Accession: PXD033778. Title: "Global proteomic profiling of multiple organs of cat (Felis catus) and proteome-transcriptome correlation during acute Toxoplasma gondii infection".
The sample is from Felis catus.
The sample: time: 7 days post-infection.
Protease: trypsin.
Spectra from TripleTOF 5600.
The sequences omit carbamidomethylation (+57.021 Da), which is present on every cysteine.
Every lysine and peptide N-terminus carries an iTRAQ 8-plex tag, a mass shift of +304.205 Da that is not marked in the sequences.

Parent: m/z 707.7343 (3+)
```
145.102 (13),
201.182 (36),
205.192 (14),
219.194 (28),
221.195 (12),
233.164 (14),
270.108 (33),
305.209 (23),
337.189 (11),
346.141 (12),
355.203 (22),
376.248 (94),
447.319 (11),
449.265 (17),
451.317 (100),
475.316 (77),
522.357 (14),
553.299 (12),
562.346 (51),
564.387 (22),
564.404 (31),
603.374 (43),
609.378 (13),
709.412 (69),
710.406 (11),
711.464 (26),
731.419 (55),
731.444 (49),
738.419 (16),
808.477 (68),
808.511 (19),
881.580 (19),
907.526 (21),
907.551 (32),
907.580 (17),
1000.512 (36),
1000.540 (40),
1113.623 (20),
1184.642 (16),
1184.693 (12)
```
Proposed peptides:
- GSIFVVFESIESAK [secure, 99%]
PTMs: only the fixed ones
Precursor mass error: -7.9 ppm
Matched intensity: 33%
Bonds covered: 9 of 13
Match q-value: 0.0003
Organism: Felis catus
Annotation: 305.209 [whole tag], 449.265 [b2], 451.317 [y1], 522.357 [y2], 562.346 [b3], 609.378 [y3], 709.412 [b4], 738.419 [y4], 808.477 [b5], 907.551 [b6]